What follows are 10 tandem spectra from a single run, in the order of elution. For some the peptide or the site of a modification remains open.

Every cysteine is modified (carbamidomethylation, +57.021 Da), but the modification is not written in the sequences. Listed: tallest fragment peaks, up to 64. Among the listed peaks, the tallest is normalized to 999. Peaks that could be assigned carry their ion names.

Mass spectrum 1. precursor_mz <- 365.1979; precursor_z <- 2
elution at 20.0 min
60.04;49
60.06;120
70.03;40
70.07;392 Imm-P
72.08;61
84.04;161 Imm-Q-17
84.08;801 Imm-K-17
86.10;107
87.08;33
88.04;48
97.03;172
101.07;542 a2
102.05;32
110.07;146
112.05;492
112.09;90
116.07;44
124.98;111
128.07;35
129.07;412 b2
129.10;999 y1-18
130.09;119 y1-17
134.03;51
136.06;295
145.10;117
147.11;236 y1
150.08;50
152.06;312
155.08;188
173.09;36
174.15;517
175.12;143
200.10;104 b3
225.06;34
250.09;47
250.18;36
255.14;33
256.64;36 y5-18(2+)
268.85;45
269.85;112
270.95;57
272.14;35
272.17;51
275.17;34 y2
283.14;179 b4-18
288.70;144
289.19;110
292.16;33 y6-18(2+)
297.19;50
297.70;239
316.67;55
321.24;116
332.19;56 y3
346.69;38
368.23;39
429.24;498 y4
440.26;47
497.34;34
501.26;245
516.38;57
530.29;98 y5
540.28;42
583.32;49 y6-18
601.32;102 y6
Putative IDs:
* GAATPGQK, probability 99%
Calculated mass: 728.3817 Da; Mass error: -0.6 ppm; Intensity explained: 49%; Order not fixed by the main ion series: G1-A2

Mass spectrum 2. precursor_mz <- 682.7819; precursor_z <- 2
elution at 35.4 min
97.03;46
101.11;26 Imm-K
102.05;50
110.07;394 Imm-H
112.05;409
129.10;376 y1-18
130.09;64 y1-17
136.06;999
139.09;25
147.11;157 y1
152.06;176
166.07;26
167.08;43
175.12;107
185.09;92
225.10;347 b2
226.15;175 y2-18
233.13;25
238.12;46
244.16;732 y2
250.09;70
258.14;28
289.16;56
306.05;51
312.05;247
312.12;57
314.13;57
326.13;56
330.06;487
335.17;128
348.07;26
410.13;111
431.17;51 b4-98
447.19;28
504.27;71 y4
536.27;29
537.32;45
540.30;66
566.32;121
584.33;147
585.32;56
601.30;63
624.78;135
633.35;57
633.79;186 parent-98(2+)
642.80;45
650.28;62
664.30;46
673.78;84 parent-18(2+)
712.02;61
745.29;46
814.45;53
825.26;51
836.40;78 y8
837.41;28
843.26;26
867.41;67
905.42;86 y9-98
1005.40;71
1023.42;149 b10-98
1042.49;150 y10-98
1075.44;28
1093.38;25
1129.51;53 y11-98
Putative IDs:
* HSHS(+79.97)GSTSPYPK, probability 85%
* none of these, probability 15%
Calculated mass: 1363.5558 Da; Mass error: -4.8 ppm; Intensity explained: 40%; From protein: Serine/arginine repetitive matrix 2 (Srrm2, A0A8I6A2Y2); Position in protein: 959-970; Order not fixed by the main ion series: H1-S2, H3-S4, G5-S8, P9-Y10

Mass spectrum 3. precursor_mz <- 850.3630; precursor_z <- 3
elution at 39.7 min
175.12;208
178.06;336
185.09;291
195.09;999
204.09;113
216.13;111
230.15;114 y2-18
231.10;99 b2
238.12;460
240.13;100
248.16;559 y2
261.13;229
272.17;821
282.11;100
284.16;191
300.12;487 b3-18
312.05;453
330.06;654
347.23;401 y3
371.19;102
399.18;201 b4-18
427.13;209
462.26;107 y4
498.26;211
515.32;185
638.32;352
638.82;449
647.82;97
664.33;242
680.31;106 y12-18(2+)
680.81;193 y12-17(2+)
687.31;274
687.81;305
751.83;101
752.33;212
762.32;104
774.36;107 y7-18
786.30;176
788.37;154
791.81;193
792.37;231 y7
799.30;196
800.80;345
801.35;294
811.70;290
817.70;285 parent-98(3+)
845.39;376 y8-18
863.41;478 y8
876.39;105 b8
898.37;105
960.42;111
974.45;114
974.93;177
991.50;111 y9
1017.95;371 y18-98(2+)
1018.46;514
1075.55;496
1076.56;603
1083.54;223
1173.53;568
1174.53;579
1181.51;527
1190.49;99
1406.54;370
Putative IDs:
* ETSVSKEDT(+79.97)DQEEKASNEDVTK, probability 85%
* none of these, probability 15%
Calculated mass: 2548.0701 Da; Mass error: -1.2 ppm; Intensity explained: 24%; From protein: PC4 and SFRS1-interacting protein (Psip1, Q812D1); Position in protein: 114-135; Order not fixed by the main ion series: E1-T2, S3-D8, T9-E13, S16-E18, T21-K22

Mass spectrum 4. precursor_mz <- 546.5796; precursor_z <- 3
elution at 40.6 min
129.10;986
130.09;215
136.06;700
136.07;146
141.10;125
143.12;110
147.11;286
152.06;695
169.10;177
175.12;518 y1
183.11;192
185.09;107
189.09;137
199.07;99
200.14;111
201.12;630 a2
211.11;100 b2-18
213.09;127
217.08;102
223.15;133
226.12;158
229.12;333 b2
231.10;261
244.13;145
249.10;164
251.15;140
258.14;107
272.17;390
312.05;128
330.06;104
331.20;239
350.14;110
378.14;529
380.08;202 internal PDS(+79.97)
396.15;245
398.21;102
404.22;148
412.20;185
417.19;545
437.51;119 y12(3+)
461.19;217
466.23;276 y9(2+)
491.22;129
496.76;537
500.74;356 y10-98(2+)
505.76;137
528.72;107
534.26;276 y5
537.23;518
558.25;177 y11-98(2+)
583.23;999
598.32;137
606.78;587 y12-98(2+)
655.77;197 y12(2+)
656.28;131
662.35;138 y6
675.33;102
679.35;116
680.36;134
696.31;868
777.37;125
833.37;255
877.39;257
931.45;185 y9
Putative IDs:
* EVVPDS(+79.97)PGDKGSTNR, probability 99%
Calculated mass: 1636.7094 Da; Mass error: +4.6 ppm; Intensity explained: 24%; Order not fixed by the main ion series: E1-V2, P4-S6, P7-D9, G11-N14

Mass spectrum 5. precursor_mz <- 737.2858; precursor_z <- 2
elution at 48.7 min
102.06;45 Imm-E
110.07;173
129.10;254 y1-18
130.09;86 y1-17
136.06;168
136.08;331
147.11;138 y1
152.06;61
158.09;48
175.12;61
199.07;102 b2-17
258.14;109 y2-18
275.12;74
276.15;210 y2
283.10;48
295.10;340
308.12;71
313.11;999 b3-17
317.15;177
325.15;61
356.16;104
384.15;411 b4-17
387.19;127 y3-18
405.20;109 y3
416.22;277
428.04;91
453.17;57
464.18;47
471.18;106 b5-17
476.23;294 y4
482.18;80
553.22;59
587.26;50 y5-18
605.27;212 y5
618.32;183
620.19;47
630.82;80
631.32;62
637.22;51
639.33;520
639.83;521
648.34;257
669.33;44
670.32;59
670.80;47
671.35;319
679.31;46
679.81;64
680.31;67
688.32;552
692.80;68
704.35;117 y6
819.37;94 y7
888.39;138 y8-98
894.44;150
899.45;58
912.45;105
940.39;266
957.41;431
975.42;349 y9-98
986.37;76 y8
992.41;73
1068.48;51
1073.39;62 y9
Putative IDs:
* QSNASS(+79.97)DVEAEEK, probability 90%
Calculated mass: 1472.5668 Da; Mass error: -6.6 ppm; Intensity explained: 39%; From protein: PC4 and SFRS1-interacting protein (Psip1, Q812D1); Position in protein: 101-113; Order not fixed by the main ion series: Q1-A4

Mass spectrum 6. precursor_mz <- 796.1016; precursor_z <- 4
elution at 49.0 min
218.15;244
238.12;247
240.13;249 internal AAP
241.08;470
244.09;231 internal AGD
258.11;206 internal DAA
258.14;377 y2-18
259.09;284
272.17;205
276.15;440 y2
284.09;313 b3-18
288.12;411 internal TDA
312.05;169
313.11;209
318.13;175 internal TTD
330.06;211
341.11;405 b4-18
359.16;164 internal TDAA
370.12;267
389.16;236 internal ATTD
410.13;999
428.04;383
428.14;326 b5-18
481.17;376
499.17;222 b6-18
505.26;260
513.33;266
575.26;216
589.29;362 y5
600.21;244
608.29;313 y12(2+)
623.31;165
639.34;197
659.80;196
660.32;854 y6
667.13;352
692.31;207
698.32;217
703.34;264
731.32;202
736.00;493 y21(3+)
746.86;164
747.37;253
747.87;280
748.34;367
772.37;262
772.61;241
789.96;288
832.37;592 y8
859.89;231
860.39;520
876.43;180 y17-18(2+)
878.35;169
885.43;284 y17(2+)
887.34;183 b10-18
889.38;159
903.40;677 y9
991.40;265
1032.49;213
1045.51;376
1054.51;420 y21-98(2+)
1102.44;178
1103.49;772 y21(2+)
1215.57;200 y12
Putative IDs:
* EGDGSATTDAAPATS(+79.97)PKAEEPSKAGDAPSEEK, probability 80%
* EGDGSATTDAAPAT(+79.97)SPKAEEPSKAGDAPSEEK, probability 10%
The peaks do not settle the modification site.
From protein: Neuromodulin (Gap43, P07936); Position in protein: 82-113

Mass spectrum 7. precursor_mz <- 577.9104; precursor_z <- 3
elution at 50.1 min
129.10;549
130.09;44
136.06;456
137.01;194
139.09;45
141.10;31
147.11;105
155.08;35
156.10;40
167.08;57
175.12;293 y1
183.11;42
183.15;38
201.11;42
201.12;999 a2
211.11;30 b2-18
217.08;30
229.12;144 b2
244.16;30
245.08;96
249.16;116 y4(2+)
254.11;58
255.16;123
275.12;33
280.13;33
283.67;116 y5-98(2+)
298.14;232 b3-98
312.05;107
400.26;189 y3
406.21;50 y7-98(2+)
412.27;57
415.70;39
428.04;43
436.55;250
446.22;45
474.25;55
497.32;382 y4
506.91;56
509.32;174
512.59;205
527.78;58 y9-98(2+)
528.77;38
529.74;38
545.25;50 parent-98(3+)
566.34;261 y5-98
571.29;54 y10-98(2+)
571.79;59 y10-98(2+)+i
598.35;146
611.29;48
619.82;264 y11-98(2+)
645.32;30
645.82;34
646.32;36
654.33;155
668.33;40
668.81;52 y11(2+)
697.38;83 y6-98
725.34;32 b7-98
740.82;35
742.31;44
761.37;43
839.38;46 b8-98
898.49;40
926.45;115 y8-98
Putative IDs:
* DIS(+79.97)PSKDNMS(+79.97)PPKR, probability 99%
Calculated mass: 1730.7100 Da; Mass error: -0.4 ppm; Intensity explained: 49%; Order not fixed by the main ion series: D1-I2, P4-S10, P12-K13

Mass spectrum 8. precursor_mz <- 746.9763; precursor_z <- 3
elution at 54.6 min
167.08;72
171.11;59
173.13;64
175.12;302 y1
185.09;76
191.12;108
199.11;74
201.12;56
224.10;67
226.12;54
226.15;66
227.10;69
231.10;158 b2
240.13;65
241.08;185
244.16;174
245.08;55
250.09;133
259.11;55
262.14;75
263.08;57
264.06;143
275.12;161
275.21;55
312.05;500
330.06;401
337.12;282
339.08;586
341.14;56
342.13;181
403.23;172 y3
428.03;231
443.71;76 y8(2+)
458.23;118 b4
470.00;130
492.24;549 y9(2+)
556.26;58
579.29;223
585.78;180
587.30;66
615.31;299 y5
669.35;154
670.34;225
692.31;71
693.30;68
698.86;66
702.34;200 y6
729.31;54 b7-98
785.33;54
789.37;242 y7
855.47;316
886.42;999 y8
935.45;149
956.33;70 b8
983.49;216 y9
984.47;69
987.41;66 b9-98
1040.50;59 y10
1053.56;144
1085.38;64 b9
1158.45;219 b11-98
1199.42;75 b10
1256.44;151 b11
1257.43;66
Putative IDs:
* TEARS(+79.97)SDEENGPPSSPDLDR, probability 50%
* TEARSS(+79.97)DEENGPPSSPDLDR, probability 50%
The peaks do not settle the modification site.

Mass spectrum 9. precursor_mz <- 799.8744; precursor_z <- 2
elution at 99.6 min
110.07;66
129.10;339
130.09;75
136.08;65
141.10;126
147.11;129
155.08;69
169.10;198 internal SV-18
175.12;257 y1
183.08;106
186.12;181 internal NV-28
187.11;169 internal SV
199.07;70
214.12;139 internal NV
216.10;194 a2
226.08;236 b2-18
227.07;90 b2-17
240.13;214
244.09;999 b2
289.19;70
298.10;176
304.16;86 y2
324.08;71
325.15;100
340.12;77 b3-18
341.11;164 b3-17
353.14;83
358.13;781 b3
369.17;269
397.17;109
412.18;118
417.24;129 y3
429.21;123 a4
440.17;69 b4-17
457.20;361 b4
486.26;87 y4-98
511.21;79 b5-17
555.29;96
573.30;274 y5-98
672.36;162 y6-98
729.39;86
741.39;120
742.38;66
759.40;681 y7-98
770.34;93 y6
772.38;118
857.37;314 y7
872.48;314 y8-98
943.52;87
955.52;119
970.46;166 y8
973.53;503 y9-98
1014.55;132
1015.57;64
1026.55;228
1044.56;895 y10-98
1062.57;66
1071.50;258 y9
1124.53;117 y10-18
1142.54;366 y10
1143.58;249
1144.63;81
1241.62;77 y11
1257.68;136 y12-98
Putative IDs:
* NENVATLSVSS(+79.97)LER, probability 95%
Calculated mass: 1597.7349 Da; Mass error: -0.4 ppm; Intensity explained: 70%; Order not fixed by the main ion series: N1-E2, V9-S11

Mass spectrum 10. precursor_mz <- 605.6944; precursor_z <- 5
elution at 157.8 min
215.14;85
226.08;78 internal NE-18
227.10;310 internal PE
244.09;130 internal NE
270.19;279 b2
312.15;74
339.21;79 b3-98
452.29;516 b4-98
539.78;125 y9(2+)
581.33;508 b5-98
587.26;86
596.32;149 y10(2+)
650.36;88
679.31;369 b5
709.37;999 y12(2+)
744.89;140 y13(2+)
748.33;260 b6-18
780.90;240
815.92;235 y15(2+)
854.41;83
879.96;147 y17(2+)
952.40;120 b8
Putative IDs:
* RLS(+79.97)LESEGANEGAAAAPELSALEEAFRR, probability 90%
Calculated mass: 3023.4350 Da; Mass error: +0.2 ppm; Intensity explained: 87%; From protein: Tubulin polymerization-promoting protein (Tppp, D3ZQL7); Position in protein: 29-56; Order not fixed by the main ion series: R1-L2, S3-E5, S6-G8, A9-E11, G12-A13, P17-E18, S20-R28

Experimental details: Organisms in this study: Macaca mulatta and Rattus norvegicus. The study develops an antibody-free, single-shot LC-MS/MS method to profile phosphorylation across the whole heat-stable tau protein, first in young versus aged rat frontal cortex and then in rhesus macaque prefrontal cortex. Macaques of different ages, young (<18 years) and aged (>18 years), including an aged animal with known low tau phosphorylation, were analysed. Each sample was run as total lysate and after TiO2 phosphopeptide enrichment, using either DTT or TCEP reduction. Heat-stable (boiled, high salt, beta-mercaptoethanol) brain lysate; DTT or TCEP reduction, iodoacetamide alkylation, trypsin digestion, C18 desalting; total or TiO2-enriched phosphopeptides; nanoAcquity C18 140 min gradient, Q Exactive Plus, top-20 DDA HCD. Proteins were subjected to digestion with trypsin.